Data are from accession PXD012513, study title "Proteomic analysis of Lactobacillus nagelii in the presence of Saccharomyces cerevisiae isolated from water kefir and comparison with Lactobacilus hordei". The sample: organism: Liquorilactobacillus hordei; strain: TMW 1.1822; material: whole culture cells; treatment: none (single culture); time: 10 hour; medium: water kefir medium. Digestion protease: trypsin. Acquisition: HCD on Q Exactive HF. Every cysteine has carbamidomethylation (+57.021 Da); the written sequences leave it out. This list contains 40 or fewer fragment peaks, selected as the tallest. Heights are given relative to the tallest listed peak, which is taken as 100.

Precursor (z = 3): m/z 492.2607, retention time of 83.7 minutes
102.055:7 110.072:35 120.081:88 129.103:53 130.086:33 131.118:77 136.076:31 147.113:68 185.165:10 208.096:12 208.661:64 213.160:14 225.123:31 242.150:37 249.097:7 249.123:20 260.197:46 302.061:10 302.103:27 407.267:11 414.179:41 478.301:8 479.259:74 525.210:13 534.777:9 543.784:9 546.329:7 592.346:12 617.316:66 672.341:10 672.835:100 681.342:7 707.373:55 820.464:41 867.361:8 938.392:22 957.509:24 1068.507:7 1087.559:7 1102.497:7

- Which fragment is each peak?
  {"102.055": "imm. E", "110.072": "imm. H", "120.081": "imm. F", "129.103": "y1-H2O", "130.086": "y1-NH3", "147.113": "y1", "225.123": "b2-NH3", "242.150": "b2", "260.197": "y2", "407.267": "y3", "414.179": "int FEH", "478.301": "y4", "479.259": "y8++", "534.777": "y9-H2O++", "543.784": "y9++", "592.346": "y5", "617.316": "y10++", "672.341": "y11-H2O++", "672.835": "y11-NH3++", "681.342": "y11++", "707.373": "y6", "820.464": "y7", "957.509": "y8", "1068.507": "b9"}

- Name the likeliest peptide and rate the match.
    LQFEHIDNAFLK: confident, 99%

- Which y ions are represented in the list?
  y1, y2, y3, y4, y5, y6, y7, y8, y9, y10 and y11.